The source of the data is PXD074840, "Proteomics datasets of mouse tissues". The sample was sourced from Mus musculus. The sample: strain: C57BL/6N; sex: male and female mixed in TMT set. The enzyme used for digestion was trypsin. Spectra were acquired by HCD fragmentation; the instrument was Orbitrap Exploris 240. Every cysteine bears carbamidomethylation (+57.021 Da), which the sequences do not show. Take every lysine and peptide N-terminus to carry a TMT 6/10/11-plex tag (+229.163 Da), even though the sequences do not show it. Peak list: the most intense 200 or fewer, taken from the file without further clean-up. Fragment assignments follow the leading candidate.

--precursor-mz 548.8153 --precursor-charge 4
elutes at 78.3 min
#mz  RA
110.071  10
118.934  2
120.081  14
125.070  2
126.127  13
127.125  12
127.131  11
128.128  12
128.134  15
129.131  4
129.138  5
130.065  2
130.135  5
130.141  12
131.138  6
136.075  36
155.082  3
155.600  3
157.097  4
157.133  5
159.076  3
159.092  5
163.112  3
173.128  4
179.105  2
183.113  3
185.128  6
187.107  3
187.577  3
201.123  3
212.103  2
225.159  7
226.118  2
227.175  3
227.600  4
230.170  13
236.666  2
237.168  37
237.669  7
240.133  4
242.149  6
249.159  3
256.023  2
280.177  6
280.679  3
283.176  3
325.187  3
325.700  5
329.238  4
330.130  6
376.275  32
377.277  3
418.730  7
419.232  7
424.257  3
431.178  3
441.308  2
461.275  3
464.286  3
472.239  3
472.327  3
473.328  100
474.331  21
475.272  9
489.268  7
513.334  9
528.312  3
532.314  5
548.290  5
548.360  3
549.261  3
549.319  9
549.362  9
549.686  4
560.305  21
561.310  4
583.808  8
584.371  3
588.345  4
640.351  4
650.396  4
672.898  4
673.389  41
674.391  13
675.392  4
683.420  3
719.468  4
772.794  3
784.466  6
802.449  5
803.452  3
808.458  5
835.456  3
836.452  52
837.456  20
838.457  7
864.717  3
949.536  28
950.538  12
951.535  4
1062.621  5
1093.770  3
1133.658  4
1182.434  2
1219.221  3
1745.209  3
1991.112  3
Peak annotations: y1 +K (376.275); y2 +P (473.328); y2(2+) (237.168); y5 +DDV (802.449); b1 +V (329.238); b2 +C (489.268); b3 +A (560.305); b4 +L (673.389); b5 +Y (836.452); b6 +I (949.536); b7 +L (1062.621); b8 +A (1133.658); y13-NH3(2+) (808.458); a2 (461.275); a3 (532.314); int AL-CO (157.133); int GT (159.076); int TV-CO (173.128); int TV-H2O (183.113); int AL (185.128); int TV (201.123); int IL (227.175); int LAG (242.149); int VDD (330.130); int TVDD (431.178); imm Y (136.075); tag ion (230.170); reporter ion (126.127); reporter ion (127.125); reporter ion (127.131); reporter ion (128.128); reporter ion (128.134); reporter ion (129.131); reporter ion (129.138); reporter ion (130.135); reporter ion (130.141); reporter ion (131.138); y2(2+)+i (237.669); y1+i (377.277); y2+i (474.331); b3+i (561.310); b4+i (674.391); b4+2i (675.392); y5+i (803.452); b5+i (837.456); b5+2i (838.457); b6+i (950.538); b6+2i (951.535)
Interpretation: VCALYILAGTVDDVPK (very strong, 99%)
Molecular formula: C94[13C]8H168N20[15N]2O28S
Theoretical neutral mass: 2191.2328 Da
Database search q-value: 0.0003
Protein: Malectin (Mlec, Q6ZQI3)
Position in protein: 204-219
Species: Mus musculus
Order taken from the database: G9-V11, D12-V14